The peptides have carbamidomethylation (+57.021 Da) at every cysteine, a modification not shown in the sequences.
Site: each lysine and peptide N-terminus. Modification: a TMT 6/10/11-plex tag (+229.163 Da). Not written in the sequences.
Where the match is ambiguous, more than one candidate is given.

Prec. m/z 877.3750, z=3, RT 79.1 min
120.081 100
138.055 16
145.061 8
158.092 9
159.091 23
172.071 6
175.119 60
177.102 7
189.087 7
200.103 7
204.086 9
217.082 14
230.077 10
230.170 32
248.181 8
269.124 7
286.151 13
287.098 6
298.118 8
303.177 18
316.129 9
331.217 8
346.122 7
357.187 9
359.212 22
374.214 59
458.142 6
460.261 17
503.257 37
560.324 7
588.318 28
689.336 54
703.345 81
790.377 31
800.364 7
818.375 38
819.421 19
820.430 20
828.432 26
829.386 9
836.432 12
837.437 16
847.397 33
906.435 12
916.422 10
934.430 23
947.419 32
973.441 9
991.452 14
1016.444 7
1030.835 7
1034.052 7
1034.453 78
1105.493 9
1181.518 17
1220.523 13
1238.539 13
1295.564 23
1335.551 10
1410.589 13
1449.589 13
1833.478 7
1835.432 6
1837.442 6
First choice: ETQDSGSGNDDGGFSEEWEAQR (high, 99%)
Modified residues: only the fixed ones; Formula: C104[13C]4H157N30[15N]O46; Mass error: +1.1 ppm; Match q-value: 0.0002; Neutral mass: 2629.103 Da
Fragment annotation: 120.081 immonium F | 145.061 int(SG) | 158.092 y1-NH3 | 159.091 immonium W | 172.071 int(GN) | 175.119 y1 | 189.087 int(SE-CO) | 200.103 int(AQ) | 217.082 int(SE) | 230.077 int(ND) | 230.170 intact tag | 286.151 y2-NH3 | 287.098 int(GND) | 298.118 int(EW-H2O) | 303.177 y2 | 316.129 int(EW) | 331.217 a1 | 346.122 int(SEE) | 357.187 y3-NH3 | 359.212 b1 | 374.214 y3 | 460.261 b2 | 503.257 y4 | 560.324 a3 | 588.318 b3 | 689.336 y5 | 703.345 b4 | 790.377 b5 | 800.364 y6-H2O | 818.375 y6 | 829.386 b6-H2O | 847.397 b6 | 906.435 a7 | 916.422 b7-H2O | 934.430 b7 | 947.419 y7 | 973.441 b8-H2O | 991.452 b8 | 1016.444 y8-H2O | 1034.453 y8 | 1105.493 b9 | 1181.518 y9 | 1220.523 b10 | 1238.539 y10 | 1295.564 y11 | 1335.551 b11 | 1410.589 y12 | 1449.589 b13

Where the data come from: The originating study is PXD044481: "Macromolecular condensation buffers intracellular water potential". Organism: Mus musculus. Sample details: material: primary lung fibroblasts; tmt channels: control, hypoosmotic, hyperosmotic, low temperature, high temperature (duplicates) mixed in one run. Proteins were subjected to digestion with trypsin. Fragmentation by HCD; spectra measured on Q Exactive.